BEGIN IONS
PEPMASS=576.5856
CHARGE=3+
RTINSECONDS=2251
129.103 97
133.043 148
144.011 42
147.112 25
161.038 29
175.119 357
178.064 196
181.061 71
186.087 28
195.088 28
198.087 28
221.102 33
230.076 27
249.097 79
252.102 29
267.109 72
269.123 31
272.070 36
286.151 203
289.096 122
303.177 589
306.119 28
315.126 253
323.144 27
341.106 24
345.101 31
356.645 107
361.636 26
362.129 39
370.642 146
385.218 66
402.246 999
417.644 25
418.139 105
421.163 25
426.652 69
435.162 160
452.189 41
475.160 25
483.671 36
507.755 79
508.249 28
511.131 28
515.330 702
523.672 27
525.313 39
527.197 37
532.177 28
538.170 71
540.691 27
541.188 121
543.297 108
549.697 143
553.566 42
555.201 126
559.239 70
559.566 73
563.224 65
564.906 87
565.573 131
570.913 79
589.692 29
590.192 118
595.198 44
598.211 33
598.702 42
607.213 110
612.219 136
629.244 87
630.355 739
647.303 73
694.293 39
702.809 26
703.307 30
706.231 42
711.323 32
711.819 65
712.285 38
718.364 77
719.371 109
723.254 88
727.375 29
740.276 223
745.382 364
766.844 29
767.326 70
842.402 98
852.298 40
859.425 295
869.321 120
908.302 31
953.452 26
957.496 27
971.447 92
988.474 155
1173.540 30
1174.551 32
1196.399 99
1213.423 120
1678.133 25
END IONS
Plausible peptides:
1) C(+57.02)QEHGQENDDLVQR [firm, 99%]
Modified residues: carbamidomethylation on C1; Theoretical neutral mass: 1726.7329 Da; Precursor error: +1.2 ppm; Matched intensity: 74%; Bonds covered: 12 of 13; Source protein: Microtubule-associated protein RP/EB family member 2 (MAPRE2, Q15555); Protein positions: 279-292; Precursor neutral mass: 1726.735 Da
Ion assignments: 175.119: y1, 303.177: y2, 402.246: y3, 515.330: y4, 630.355: y5, 745.382: y6, 859.425: y7, 988.474: y8, 1173.540: y10, 289.096: b2, 418.139: b3, 555.201: b4, 612.219: b5, 740.276: b6, 370.642: b6^2+, 869.321: b7, 435.162: b7^2+, 549.697: b9^2+, 1213.423: b10, 607.213: b10^2+, 286.151: y2-NH3, 385.218: y3-NH3, 727.375: y6-H2O, 842.402: y7-NH3, 971.447: y8-NH3, 711.323: y12-H2O^2+, 711.819: y12-NH3^2+, 272.070: b2-NH3, 538.170: b4-NH3, 595.198: b5-NH3, 723.254: b6-NH3, 361.636: b6-H2O^2+, 362.129: b6-NH3^2+, 852.298: b7-NH3, 426.652: b7-NH3^2+, 483.671: b8-NH3^2+, 540.691: b9-H2O^2+, 541.188: b9-NH3^2+, 1196.399: b10-NH3, 598.211: b10-H2O^2+, 598.702: b10-NH3^2+, 133.043: a1, 712.285: a6, 570.913: precursor-NH3^3+, 186.087: internal GQ, 195.088: internal HG, 230.076: internal ND, 249.097: internal EH-H2O, 267.109: internal EH, 323.144: internal HGQ, 345.101: internal NDD, 452.189: internal QEHG, 1174.551: y10 M+1

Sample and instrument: The sample originates from Homo sapiens. Sample conditions: material: peripheral blood mononuclear cell nuclear extract; treatment: none (nuclear proteome); extract: nuclear extract, FASP digest; method: label-free, UPS2 spike-in. The data were collected using HCD fragmentation.